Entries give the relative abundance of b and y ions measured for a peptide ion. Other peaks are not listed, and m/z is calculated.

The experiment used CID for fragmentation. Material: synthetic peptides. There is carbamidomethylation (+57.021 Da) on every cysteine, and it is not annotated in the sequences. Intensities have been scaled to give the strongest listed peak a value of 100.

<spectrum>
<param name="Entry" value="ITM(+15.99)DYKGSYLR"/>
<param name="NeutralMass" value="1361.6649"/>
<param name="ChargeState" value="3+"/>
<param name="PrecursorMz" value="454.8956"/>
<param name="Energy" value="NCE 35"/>
<mz_array>175.119 215.139 288.203 298.164 362.174 384.683 413.194 443.743 477.201 501.256 538.298 574.774 595.320 625.298 640.265</mz_array>
<intensity_array>2 11 1 1 3 1 3 82 23 12 2 83 17 100 2</intensity_array>
<ann>"y(1)" "b(2)" "y(2)" "y(5)²⁺" "b(3)" "b(6)²⁺" "b(7)²⁺" "y(7)²⁺" "b(4)" "y(8)²⁺" "y(4)" "y(9)²⁺" "y(5)" "y(10)²⁺" "b(5)"</ann>
</spectrum>

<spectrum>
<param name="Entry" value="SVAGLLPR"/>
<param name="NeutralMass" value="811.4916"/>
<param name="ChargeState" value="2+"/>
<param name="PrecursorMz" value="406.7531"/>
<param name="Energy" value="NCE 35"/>
<mz_array>175.119 187.108 258.145 272.172 313.703 315.166 363.237 385.256 428.250 498.340 541.334 555.361 626.398 638.387</mz_array>
<intensity_array>5 35 10 12 9 5 2 34 15 7 6 24 100 3</intensity_array>
<ann>"y(1)" "b(2)" "b(3)" "y(2)" "y(6)²⁺" "b(4)" "y(7)²⁺" "y(3)" "b(5)" "y(4)" "b(6)" "y(5)" "y(6)" "b(7)"</ann>
</spectrum>

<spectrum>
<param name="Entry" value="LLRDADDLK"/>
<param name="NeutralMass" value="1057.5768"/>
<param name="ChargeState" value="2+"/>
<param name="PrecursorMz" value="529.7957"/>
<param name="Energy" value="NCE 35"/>
<mz_array>260.197 338.661 342.687 375.224 383.277 400.201 416.712 473.254 490.251 498.303 676.315 684.367 799.394 832.416 912.479 945.500</mz_array>
<intensity_array>33 2 3 31 2 3 3 100 3 5 1 15 36 1 18 3</intensity_array>
<ann>"y(2)" "y(6)²⁺" "b(6)²⁺" "y(3)" "b(3)" "b(7)²⁺" "y(7)²⁺" "y(8)²⁺" "y(4)" "b(4)" "y(6)" "b(6)" "b(7)" "y(7)" "b(8)" "y(8)"</ann>
</spectrum>

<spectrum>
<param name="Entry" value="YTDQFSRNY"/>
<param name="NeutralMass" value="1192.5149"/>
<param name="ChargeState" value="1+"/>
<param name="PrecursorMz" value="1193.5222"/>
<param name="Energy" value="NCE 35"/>
<mz_array>508.204 539.257 655.272 686.326 814.384 898.405 929.411 1012.448 1030.459</mz_array>
<intensity_array>1 2 2 3 100 13 6 13 28</intensity_array>
<ann>"b(4)" "y(4)" "b(5)" "y(5)" "y(6)" "b(7)" "y(7)" "b(8)" "y(8)"</ann>
</spectrum>

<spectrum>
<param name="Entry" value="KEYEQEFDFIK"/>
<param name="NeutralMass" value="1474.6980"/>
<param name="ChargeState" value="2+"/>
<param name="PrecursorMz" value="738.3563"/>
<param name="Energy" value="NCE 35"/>
<mz_array>258.145 260.197 404.180 407.265 421.208 477.714 522.292 535.227 550.251 608.761 609.787 665.304 669.361 674.309 678.309 798.403 807.352 926.462 954.420 1055.504 1069.447 1216.516 1218.568 1329.600 1347.610</mz_array>
<intensity_array>8 5 5 43 7 1 13 3 19 4 2 1 28 4 5 27 14 38 9 28 87 47 100 72 88</intensity_array>
<ann>"b(2)" "y(2)" "b(6)²⁺" "y(3)" "b(3)" "b(7)²⁺" "y(4)" "b(8)²⁺" "b(4)" "b(9)²⁺" "y(9)²⁺" "b(10)²⁺" "y(5)" "y(10)²⁺" "b(5)" "y(6)" "b(6)" "y(7)" "b(7)" "y(8)" "b(8)" "b(9)" "y(9)" "b(10)" "y(10)"</ann>
</spectrum>

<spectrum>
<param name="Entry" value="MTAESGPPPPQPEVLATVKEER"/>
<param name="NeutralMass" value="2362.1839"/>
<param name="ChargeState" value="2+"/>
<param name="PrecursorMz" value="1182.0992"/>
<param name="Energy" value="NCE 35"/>
<mz_array>433.175 561.299 577.229 635.854 660.367 674.281 748.409 761.415 771.334 796.936 832.452 845.462 893.989 922.499 945.536 966.001 1030.522 1044.605 1066.055 1093.498 1095.043 1116.579 1173.647 1270.700 1319.594 1398.759 1418.662 1495.812 1531.746 1592.864 1602.783 1689.917 1786.970 1802.899 1843.991 1930.994</mz_array>
<intensity_array>3 9 1 2 8 2 4 9 3 42 14 20 100 12 16 23 6 9 13 15 4 9 7 71 2 4 4 24 5 48 3 49 11 8 6 4</intensity_array>
<ann>"b(4)" "y(4)" "b(6)" "y(11)²⁺" "y(5)" "b(7)" "y(13)²⁺" "y(6)" "b(8)" "y(14)²⁺" "y(7)" "y(15)²⁺" "y(16)²⁺" "y(17)²⁺" "y(8)" "b(19)²⁺" "b(20)²⁺" "y(9)" "y(20)²⁺" "b(11)" "b(21)²⁺" "y(21)²⁺" "y(10)" "y(11)" "b(13)" "y(12)" "b(14)" "y(13)" "b(15)" "y(14)" "b(16)" "y(15)" "y(16)" "b(18)" "y(17)" "b(19)"</ann>
</spectrum>

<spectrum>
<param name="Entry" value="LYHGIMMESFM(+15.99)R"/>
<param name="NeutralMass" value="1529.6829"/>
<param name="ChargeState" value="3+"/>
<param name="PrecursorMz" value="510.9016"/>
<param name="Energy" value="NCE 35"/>
<mz_array>235.115 278.631 322.154 343.152 358.183 408.673 423.704 469.223 474.193 488.225 531.741 556.255 584.319 605.275 685.297 715.360 816.338 846.400 975.443</mz_array>
<intensity_array>4 17 17 8 8 25 25 33 46 58 21 100 12 8 50 38 12 21 12</intensity_array>
<ann>"y(3)²⁺" "y(4)²⁺" "y(2)" "y(5)²⁺" "b(6)²⁺" "y(6)²⁺" "b(7)²⁺" "y(3)" "y(7)²⁺" "b(8)²⁺" "b(9)²⁺" "y(4)" "b(5)" "b(10)²⁺" "y(5)" "b(6)" "y(6)" "b(7)" "b(8)"</ann>
</spectrum>

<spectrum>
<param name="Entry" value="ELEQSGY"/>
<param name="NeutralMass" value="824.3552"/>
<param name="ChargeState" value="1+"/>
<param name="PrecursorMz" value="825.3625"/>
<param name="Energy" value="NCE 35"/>
<mz_array>239.103 243.134 326.135 372.177 454.193 500.235 583.236 587.267 644.289 696.320</mz_array>
<intensity_array>3 6 14 7 47 34 31 84 100 15</intensity_array>
<ann>"y(2)" "b(2)" "y(3)" "b(3)" "y(4)" "b(4)" "y(5)" "b(5)" "b(6)" "y(6)"</ann>
</spectrum>

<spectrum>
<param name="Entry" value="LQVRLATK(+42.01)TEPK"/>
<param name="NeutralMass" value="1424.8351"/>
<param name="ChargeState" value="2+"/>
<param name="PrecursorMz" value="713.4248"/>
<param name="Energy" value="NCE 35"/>
<mz_array>242.150 244.166 373.208 474.256 476.801 497.319 527.324 592.854 610.404 644.361 656.883 681.441 745.409 782.488 816.446 929.530 952.594 1053.641 1182.684 1184.700</mz_array>
<intensity_array>2 27 1 4 2 4 2 2 2 3 2 10 4 5 3 4 10 9 100 13</intensity_array>
<ann>"b(2)" "y(2)" "y(3)" "y(4)" "b(8)²⁺" "b(4)" "b(9)²⁺" "y(10)²⁺" "b(5)" "y(5)" "y(11)²⁺" "b(6)" "y(6)" "b(7)" "y(7)" "y(8)" "b(8)" "b(9)" "b(10)" "y(10)"</ann>
</spectrum>

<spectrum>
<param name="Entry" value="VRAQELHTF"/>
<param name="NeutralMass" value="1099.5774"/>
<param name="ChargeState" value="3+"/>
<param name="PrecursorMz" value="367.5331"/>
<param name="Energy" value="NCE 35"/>
<mz_array>128.592 164.111 166.086 228.140 256.177 259.142 267.134 292.661 323.663 327.214 349.203 387.693 404.193 417.733 423.211 455.272 468.257 501.262 517.277 584.315 646.320</mz_array>
<intensity_array>23 6 77 66 60 17 23 89 11 14 57 6 49 34 86 46 66 83 100 17 83</intensity_array>
<ann>"b(2)²⁺" "b(3)²⁺" "y(1)" "b(4)²⁺" "b(2)" "y(4)²⁺" "y(2)" "b(5)²⁺" "y(5)²⁺" "b(3)" "b(6)²⁺" "y(6)²⁺" "y(3)" "b(7)²⁺" "y(7)²⁺" "b(4)" "b(8)²⁺" "y(8)²⁺" "y(4)" "b(5)" "y(5)"</ann>
</spectrum>

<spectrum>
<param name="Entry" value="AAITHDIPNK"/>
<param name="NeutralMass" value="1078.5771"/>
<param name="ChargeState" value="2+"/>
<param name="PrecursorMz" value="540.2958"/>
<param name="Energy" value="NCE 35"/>
<mz_array>256.166 261.156 357.213 358.208 362.193 412.717 467.243 469.259 471.293 494.272 504.777 586.320 609.299 722.383 723.378 819.436 824.426 933.479 937.510</mz_array>
<intensity_array>4 9 10 80 14 42 6 60 49 9 15 24 59 100 68 10 46 12 8</intensity_array>
<ann>"b(3)" "y(2)" "b(4)" "y(3)" "y(6)²⁺" "y(7)²⁺" "b(9)²⁺" "y(8)²⁺" "y(4)" "b(5)" "y(9)²⁺" "y(5)" "b(6)" "b(7)" "y(6)" "b(8)" "y(7)" "b(9)" "y(8)"</ann>
</spectrum>

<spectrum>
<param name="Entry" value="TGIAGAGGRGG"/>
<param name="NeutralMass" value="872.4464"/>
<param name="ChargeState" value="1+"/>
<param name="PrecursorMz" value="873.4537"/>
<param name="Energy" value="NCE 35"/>
<mz_array>272.160 289.162 343.198 346.183 400.219 403.205 471.256 474.242 528.278 531.263 585.299 602.300 715.385 741.400 772.406 798.422</mz_array>
<intensity_array>5 2 3 3 3 6 8 9 2 14 30 18 8 100 14 23</intensity_array>
<ann>"b(3)" "y(3)" "b(4)" "y(4)" "b(5)" "y(5)" "b(6)" "y(6)" "b(7)" "y(7)" "b(8)" "y(8)" "y(9)" "b(9)" "y(10)" "b(10)"</ann>
</spectrum>

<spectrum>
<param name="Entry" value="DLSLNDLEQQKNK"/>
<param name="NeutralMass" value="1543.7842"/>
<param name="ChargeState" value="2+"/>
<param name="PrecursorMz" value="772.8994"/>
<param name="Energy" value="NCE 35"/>
<mz_array>229.118 261.156 316.150 387.709 389.251 429.234 444.251 501.764 517.309 543.277 558.786 615.328 642.825 645.368 658.304 699.847 715.386 887.495 900.431 1002.521 1028.490 1116.564 1156.548 1229.648 1284.643 1316.680 1398.686</mz_array>
<intensity_array>4 9 10 1 9 3 3 1 10 6 14 28 3 27 59 4 100 49 6 24 6 39 8 8 5 6 10</intensity_array>
<ann>"b(2)" "y(2)" "b(3)" "y(6)²⁺" "y(3)" "b(4)" "y(7)²⁺" "y(8)²⁺" "y(4)" "b(5)" "y(9)²⁺" "y(10)²⁺" "b(11)²⁺" "y(5)" "b(6)" "b(12)²⁺" "y(12)²⁺" "y(7)" "b(8)" "y(8)" "b(9)" "y(9)" "b(10)" "y(10)" "b(11)" "y(11)" "b(12)"</ann>
</spectrum>